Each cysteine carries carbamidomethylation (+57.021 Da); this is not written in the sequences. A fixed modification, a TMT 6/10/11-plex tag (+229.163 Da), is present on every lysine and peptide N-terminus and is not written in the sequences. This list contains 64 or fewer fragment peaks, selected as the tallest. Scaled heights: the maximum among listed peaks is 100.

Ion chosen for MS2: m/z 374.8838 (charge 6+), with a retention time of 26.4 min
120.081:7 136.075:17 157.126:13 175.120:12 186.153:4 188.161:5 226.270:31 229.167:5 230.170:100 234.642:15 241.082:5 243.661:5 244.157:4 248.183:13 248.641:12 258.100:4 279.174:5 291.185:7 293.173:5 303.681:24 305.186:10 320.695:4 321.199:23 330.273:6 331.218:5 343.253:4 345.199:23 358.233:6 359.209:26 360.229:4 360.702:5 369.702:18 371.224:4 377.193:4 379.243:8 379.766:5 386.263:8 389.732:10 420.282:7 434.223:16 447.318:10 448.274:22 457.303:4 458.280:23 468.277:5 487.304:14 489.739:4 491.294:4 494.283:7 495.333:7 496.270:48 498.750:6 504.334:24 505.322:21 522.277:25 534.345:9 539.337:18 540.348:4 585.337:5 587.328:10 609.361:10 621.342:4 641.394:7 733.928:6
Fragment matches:
| m/z | ion |
|---|---|
| 504.33 | y2 |
| 641.39 | y3 |
| 321.20 | y3^2 |
| 389.73 | y4^2 |
| 379.24 | y5^3 |
| 359.21 | b1 |
| 496.27 | b2 |
| 248.64 | b2^2 |
| 609.36 | b3 |
| 305.19 | b3^2 |
| 369.70 | b4^2 |
| 434.22 | b5^2 |
| 498.75 | b6^2 |
| 733.93 | b8^2 |
| 487.30 | y2-NH3 |
| 244.16 | y2-NH3^2 |
| 360.70 | b4-H2O^2 |
| 489.74 | b6-H2O^2 |
| 331.22 | a1 |
| 468.28 | a2 |
| 230.17 | intact tag |
Plausible peptides:
1) EHLEEEIKHHQK | 99%
Elemental formula: C91[13C]12H165N24[15N]3O28
Monoisotopic mass: 2243.2631 Da
Error: -1.8 ppm
Cleavages seen: 10 of 11
Protein: Thyroid receptor-interacting protein 11 (TRIP11, Q15643)
Species: Homo sapiens
Precursor neutral mass: 2243.259 Da
Order not shown by the fragments: Q11-K12

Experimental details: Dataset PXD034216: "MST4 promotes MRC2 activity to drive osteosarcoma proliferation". The sample under study is from Homo sapiens. Sample details: strain: SaOS-2; material: osteosarcoma cells; tmt mix: MST4 overexpression and empty vector control, three replicates each. Proteins were digested with trypsin. MS2 spectra: HCD, acquired on Orbitrap Fusion.